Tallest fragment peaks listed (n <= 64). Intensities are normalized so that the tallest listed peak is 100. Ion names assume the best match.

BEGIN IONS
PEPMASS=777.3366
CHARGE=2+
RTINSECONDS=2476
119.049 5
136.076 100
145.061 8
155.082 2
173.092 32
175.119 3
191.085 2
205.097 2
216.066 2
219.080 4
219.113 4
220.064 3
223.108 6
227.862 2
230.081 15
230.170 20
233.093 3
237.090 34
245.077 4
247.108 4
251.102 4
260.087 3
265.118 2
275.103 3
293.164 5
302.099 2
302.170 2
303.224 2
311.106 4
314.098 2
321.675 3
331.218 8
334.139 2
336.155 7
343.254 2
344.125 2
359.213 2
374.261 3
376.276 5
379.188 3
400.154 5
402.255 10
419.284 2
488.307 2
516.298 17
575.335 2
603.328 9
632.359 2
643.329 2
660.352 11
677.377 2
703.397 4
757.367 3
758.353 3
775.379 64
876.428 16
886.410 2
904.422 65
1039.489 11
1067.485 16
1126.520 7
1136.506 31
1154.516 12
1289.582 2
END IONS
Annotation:
y(2) 237.09
y(3) 400.15
b(1) 331.22
b(2) 402.26
b(3) 516.30
b(4) 603.33
b(5) 660.35
b(6) 775.38
b(7) 904.42
b(8) 1067.49
b(9) 1154.52
y(2)-CH4SO 173.09
y(2)-H2O 219.08
y(3)-CH4SO 336.16
b(5)-NH3 643.33
b(6)-H2O 757.37
b(6)-NH3 758.35
b(7)-H2O 886.41
b(9)-H2O 1136.51
a(1) 303.22
a(2) 374.26
a(3) 488.31
a(4) 575.34
a(5) 632.36
a(7) 876.43
a(8) 1039.49
a(9) 1126.52
int(SG) 145.06
int(YS-CO) 223.11
int(YS-H2O) 233.09
int(DE) 245.08
int(YS) 251.10
int(SGD) 260.09
int(GDE) 302.10
int(YM(ox)) 311.11
imm(Y) 136.08
cleaved tag 230.17
ID: (tmt)-TANSGDEYSYM(ox)A
Assignment confidence: 0.99
Runners-up: none
Precursor error: +2.1 ppm
Share of listed intensity explained: 86%
Cleavages seen: 10 of 11
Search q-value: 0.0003
Protein: Cullin-2 (Cul2, Q9V9R2)
Residues: 742-753
Species: Drosophila melanogaster
Observed mass: 1552.659 Da
Order not fixed by the main ion series: M11-A12

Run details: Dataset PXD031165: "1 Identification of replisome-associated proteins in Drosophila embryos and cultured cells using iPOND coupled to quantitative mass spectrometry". The biological material was derived from Drosophila melanogaster. Recorded for this sample: extract: iPOND streptavidin pull-down of EdU-labelled nascent chromatin; multiplexed conditions: EdU pulse and thymidine chase replicates. Peptides were produced with trypsin as the protease. MS2 fragmentation method: HCD.